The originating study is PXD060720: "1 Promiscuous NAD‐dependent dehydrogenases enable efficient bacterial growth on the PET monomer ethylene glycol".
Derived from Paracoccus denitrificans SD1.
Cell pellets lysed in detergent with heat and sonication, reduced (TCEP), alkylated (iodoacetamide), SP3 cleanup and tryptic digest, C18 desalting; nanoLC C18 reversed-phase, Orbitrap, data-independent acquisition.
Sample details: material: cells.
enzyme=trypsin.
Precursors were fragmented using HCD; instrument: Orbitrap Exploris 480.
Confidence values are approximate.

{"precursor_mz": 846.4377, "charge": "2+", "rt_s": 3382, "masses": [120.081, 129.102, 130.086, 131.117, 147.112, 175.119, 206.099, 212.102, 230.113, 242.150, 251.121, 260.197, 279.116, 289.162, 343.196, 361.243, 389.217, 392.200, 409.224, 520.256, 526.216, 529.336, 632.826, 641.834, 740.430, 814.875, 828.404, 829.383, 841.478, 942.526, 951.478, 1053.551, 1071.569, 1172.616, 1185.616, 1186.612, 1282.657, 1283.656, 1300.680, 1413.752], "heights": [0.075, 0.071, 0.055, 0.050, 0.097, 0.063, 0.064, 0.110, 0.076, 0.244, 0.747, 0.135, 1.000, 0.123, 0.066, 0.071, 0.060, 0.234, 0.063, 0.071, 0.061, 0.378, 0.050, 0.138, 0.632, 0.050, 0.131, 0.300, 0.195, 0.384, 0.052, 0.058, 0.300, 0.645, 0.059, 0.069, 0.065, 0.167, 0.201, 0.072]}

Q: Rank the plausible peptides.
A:
  MFIQTETTPNPATLK - secure

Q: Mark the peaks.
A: 147.11 y1, 260.20 y2, 361.24 y3, 529.34 y5, 740.43 y7, 841.48 y8, 942.53 y9, 1071.57 y10, 1172.62 y11, 1300.68 y12, 1413.75 y13, 279.12 b2, 392.20 b3, 520.26 b4, 129.10 y1-H2O, 130.09 y1-NH3, 1053.55 y10-H2O, 1282.66 y12-H2O, 1283.66 y12-NH3, 641.83 y12-H2O²⁺, 251.12 a2, 212.10 internal-PN, 230.11 internal-QT, 242.15 internal-IQ, 343.20 internal-IQT, 389.22 internal-FIQ, 120.08 F immonium

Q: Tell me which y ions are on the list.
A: y1, y2, y3, y5, y7, y8, y9, y10, y11, y12 and y13.

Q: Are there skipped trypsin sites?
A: No site was missed.